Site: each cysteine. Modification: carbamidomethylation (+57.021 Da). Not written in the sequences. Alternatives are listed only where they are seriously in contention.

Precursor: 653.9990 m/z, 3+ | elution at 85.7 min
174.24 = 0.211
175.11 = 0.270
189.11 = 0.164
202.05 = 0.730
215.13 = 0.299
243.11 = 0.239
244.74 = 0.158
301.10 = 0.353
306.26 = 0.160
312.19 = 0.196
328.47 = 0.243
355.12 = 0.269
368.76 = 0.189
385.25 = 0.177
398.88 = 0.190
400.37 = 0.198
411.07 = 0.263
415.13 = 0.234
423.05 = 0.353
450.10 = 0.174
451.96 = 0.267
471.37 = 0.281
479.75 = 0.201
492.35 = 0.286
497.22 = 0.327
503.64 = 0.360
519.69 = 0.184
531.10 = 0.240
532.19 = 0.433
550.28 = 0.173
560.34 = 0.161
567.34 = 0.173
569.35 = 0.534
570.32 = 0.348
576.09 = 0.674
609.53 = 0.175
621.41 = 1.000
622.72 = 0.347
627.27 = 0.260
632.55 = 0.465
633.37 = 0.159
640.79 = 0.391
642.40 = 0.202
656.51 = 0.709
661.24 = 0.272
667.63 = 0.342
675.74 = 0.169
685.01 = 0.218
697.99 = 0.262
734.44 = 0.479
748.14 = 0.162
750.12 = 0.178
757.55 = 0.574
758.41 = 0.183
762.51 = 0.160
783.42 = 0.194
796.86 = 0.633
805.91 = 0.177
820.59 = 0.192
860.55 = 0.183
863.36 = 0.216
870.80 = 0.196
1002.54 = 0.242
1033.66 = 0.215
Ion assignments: y1 = 175.11, y2 = 306.26, y4 = 492.35, y5 = 621.41, y6 = 734.44, y10 = 1033.66, b2 = 202.05, b3 = 301.10, b4 = 400.37, b5 = 471.37, b6-17 = 569.35
Call: SNVVADVIEGGGQIESVMR (prob. 99%)
PTMs: none; Calculated monoisotopic mass: 1958.9731 Da; Error: +1.0 ppm; Matched intensity: 24%; Backbone bonds with an ion: 10 of 18; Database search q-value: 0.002; Measured neutral mass: 1958.975 Da

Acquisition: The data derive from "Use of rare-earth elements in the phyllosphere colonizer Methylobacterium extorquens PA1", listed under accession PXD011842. Organism: Methylorubrum extorquens PA1. The sample: strain: PA1; material: bacterial cells. Enzymatic digestion was performed using trypsin. Acquisition: HCD on Orbitrap Fusion. Expect fragment mass errors of up to 0.5 m/z.